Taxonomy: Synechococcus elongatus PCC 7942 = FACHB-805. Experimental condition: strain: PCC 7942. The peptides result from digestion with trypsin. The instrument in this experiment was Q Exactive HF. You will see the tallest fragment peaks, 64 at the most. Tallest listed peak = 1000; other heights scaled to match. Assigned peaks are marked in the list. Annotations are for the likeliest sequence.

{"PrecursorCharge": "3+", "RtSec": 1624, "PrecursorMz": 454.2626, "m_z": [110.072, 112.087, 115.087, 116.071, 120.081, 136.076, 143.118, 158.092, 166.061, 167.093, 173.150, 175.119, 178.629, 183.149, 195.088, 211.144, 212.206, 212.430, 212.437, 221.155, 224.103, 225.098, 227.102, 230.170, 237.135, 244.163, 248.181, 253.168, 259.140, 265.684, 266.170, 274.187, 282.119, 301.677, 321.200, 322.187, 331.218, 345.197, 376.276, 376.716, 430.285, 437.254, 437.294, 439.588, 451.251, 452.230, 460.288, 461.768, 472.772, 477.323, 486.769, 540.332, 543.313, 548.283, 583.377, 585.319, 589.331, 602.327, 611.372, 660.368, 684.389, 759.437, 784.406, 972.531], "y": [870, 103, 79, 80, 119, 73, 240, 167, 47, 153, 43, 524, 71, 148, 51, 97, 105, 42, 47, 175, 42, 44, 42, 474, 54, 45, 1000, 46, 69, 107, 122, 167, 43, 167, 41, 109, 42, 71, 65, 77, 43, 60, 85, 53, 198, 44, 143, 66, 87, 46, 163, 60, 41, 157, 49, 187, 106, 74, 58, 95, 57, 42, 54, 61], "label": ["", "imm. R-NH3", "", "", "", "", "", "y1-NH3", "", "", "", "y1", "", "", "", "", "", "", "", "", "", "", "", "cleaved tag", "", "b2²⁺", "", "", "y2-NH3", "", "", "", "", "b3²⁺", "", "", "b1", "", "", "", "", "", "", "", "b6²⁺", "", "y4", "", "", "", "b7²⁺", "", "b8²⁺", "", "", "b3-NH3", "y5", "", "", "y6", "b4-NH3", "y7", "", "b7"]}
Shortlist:
#1 (tmt)-TRDVAEALTR	99%
PTMs: a TMT 6/10/11-plex tag on the N-terminus
Backbone bonds with an ion: 9 of 9
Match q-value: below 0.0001
Source protein: Large ribosomal subunit protein uL4 (rplD, Q31L08)
Protein's organism: Synechococcus elongatus
Measured neutral mass: 1359.766 Da
Stretches of unproven order: none